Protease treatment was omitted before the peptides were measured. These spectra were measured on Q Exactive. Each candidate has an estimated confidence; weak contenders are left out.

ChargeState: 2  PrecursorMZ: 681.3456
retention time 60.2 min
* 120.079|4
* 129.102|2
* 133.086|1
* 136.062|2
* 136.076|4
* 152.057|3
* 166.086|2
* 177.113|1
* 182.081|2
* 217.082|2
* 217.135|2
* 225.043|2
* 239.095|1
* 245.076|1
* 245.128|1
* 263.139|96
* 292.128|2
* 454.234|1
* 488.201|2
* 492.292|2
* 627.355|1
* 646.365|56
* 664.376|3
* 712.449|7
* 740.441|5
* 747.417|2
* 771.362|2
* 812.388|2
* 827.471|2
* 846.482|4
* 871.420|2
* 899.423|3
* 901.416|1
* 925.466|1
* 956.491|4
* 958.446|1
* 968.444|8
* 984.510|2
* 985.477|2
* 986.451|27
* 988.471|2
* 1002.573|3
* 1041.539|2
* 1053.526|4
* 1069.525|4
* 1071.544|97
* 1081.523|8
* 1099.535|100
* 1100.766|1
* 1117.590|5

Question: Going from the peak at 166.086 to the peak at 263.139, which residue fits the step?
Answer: Observed difference: 97.053. Matching residue: proline (P). Residue mass: 97.053.

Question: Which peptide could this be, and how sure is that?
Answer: DEDGVVRGASIPF (near certain)

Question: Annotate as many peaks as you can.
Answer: 120.079 is F immonium | 166.086 is y1 | 217.082 is a2 | 245.076 is b2 | 245.128 is y2-H2O | 263.139 is y2 | 747.417 is y7 | 771.362 is b7 | 846.482 is y8 | 871.420 is a9 | 899.423 is b9 | 968.444 is b10-H2O | 986.451 is b10 | 1002.573 is y10 | 1071.544 is a11 | 1081.523 is b11-H2O | 1099.535 is b11 | 1117.590 is y11

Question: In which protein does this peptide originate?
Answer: Calcium-binding and coiled-coil domain-containing protein 2 (CALCOCO2, Q13137), residues 111 to 123.

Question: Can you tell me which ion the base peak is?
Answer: The peak at m/z 1099.535 belongs to b11, i.e. the first 11 residues (DEDGVVRGASI), charge 1+.

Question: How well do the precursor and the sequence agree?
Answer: Calculated m/z 681.3384 implies an error of +10.5 ppm.